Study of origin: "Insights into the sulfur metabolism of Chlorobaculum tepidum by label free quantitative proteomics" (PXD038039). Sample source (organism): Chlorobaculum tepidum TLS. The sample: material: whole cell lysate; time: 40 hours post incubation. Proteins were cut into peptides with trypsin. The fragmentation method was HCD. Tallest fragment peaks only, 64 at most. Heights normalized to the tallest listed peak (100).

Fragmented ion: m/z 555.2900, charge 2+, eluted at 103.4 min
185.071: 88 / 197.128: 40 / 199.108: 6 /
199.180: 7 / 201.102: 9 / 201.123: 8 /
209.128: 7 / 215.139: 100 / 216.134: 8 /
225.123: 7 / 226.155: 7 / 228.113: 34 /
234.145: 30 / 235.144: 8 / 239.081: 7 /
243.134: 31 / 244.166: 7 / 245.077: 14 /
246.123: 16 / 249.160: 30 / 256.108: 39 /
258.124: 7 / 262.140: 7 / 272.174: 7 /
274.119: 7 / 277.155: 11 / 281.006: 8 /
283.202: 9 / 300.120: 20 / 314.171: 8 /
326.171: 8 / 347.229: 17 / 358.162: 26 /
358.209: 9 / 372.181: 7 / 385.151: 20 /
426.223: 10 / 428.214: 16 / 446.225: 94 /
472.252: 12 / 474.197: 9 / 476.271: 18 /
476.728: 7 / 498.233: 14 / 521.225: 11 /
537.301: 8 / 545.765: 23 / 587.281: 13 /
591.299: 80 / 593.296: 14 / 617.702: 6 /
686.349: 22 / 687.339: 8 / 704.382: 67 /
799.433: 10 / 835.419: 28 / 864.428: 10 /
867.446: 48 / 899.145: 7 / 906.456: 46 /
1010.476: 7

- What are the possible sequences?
  ELYIDELSK
Confidence in the match: 99%

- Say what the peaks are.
  234.145 = y2 | 347.229 = y3 | 476.271 = y4 | 591.299 = y5 | 704.382 = y6 | 867.446 = y7 | 243.134 = b2 | 216.134 = y2-18 | 225.123 = b2-18 | 215.139 = a2 | 358.162 = int(IDE) | 521.225 = int(YIDE)

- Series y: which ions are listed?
  y2, y3, y4, y5, y6 and y7.

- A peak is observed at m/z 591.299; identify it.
  The ion at m/z 591.299 is y5, corresponding to the last 5 residues (DELSK), charge 1+.